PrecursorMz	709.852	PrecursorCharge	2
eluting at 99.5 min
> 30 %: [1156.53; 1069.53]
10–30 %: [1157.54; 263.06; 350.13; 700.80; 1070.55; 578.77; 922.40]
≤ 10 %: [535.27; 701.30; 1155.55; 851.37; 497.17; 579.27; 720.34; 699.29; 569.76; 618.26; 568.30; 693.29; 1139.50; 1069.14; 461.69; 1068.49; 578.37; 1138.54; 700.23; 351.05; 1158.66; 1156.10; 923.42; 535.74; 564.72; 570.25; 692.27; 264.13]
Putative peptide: (+304.21)-AETNMAFSPF (0.99)
Calculated mass: 1417.6872 Da | Cleavages seen: 5 of 9 | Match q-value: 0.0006 | Neutral mass: 1417.689 Da | Peptide ends: one end was not made by the enzyme
Fragment ions:
| m/z | ion |
|---|---|
| 263.06 | y2 |
| 350.13 | y3 |
| 497.17 | y4 |
| 568.30 | y5 |
| 699.29 | y6 |
| 720.34 | b4 |
| 851.37 | b5 |
| 922.40 | b6 |
| 1069.53 | b7 |
| 1156.53 | b8 |
| 1138.54 | b8-H2O |
| 1139.50 | b8-NH3 |
| 578.37 | a3 |
| 700.80 | prec-H2O++ |
| 351.05 | y3 iso1 |
| 700.23 | y6 iso1 |
| 923.42 | b6 iso1 |
| 1070.55 | b7 iso1 |
| 1157.54 | b8 iso1 |

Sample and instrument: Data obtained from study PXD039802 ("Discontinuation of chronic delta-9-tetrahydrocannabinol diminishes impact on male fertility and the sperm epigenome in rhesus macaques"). The analysed material came from Macaca mulatta. Protease for the digest: trypsin. Instrument of acquisition: Orbitrap Fusion. The fragment scans are low resolution (about ±0.5 m/z).